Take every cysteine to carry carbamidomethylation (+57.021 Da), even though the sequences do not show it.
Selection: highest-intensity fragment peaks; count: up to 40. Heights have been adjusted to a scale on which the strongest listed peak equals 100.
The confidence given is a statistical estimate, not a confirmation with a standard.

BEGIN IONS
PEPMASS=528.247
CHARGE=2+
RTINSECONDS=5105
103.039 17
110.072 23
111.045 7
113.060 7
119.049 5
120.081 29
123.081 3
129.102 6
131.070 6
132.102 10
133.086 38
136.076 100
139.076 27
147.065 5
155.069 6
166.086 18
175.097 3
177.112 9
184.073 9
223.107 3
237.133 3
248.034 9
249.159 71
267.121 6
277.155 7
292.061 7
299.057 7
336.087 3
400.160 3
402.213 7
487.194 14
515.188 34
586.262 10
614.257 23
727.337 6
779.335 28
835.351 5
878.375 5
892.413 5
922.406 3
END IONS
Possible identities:
1. YIDFDHVF, 95%
Molecular formula: C52H66N10O14
Bond coverage: 4 of 7
Source protein: Protein cramped-like (CRAMP1, Q96RY5)
Location: 226-233
Species: Homo sapiens
Neutral mass: 1054.479 Da
Residues whose order the peaks leave open: D3-D5, H6-V7
Identified fragments:
m/z 166.086: y1
m/z 402.213: y3
m/z 779.335: y6
m/z 892.413: y7
m/z 277.155: b2
m/z 249.159: a2
m/z 237.133: internal HV
m/z 400.160: internal FDH
m/z 515.188: internal DFDH
m/z 110.072: H immonium
m/z 120.081: F immonium
m/z 136.076: Y immonium

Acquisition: The sample was obtained from Homo sapiens. Conditions of this sample: strain: HCC1937; material: cells; extract: HLA class I bound peptides (immunoprecipitation); method: Q Exactive. Fragmentation type: HCD.